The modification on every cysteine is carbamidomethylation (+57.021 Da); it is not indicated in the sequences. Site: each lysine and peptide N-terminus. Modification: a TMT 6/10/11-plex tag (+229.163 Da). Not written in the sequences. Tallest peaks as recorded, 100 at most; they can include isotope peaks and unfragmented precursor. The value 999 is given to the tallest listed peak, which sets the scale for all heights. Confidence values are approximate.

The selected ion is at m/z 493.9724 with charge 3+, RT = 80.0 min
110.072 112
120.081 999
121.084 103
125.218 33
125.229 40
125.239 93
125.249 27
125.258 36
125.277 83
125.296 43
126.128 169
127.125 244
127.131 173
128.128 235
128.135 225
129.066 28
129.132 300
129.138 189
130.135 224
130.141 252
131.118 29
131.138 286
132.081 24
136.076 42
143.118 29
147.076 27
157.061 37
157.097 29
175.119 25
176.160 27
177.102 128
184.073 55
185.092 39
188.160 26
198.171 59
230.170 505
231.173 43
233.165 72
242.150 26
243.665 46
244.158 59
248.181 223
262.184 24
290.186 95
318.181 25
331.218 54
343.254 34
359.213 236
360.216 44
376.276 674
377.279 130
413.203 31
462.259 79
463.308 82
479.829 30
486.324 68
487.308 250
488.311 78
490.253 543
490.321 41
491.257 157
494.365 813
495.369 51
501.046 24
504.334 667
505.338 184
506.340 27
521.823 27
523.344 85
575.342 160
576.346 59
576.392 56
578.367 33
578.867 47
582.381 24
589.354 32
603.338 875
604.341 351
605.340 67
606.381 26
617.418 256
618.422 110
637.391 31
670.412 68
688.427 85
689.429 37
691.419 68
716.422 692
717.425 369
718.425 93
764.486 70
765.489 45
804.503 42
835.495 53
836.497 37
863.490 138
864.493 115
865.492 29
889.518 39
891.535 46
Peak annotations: 376.276 (y1), 504.334 (y2), 617.418 (y3), 764.486 (y4), 359.213 (b1), 490.253 (b2), 603.338 (b3), 716.422 (b4), 863.490 (b5), 486.324 (y2-H2O), 487.308 (y2-NH3), 244.158 (y2-NH3^2+), 331.218 (a1), 462.259 (a2), 575.342 (a3), 688.427 (a4), 835.495 (a5), 242.150 (internal LQ), 120.081 (F immonium), 230.170 (intact tag), 126.128 (tag reporter), 127.125 (tag reporter), 127.131 (tag reporter), 128.128 (tag reporter), 128.135 (tag reporter), 129.132 (tag reporter), 129.138 (tag reporter), 130.135 (tag reporter), 130.141 (tag reporter), 131.138 (tag reporter), 121.084 (F immonium 13C), 231.173 (intact tag 13C), 360.216 (b1 13C), 377.279 (y1 13C), 488.311 (y2-NH3 13C), 491.257 (b2 13C), 505.338 (y2 13C), 506.340 (y2 13C2), 576.346 (a3 13C), 604.341 (b3 13C), 605.340 (b3 13C2), 618.422 (y3 13C), 689.429 (a4 13C), 717.425 (b4 13C), 718.425 (b4 13C2), 765.489 (y4 13C), 836.497 (a5 13C), 864.493 (b5 13C), 865.492 (b5 13C2)
Sequence: EMLLFLQK, firm, 99%
Modified residues: only the fixed ones
Theoretical neutral mass: 1478.8937 Da
Precursor mass error: +1.2 ppm
Bond coverage: 7 of 7
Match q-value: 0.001
Order not shown by the fragments: none

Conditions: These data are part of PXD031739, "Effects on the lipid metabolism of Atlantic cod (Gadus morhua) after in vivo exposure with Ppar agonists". The sample was obtained from Gadus morhua. Experimental condition: material: liver. Enzyme: trypsin. Fragmentation was carried out by HCD, with Q Exactive as the instrument.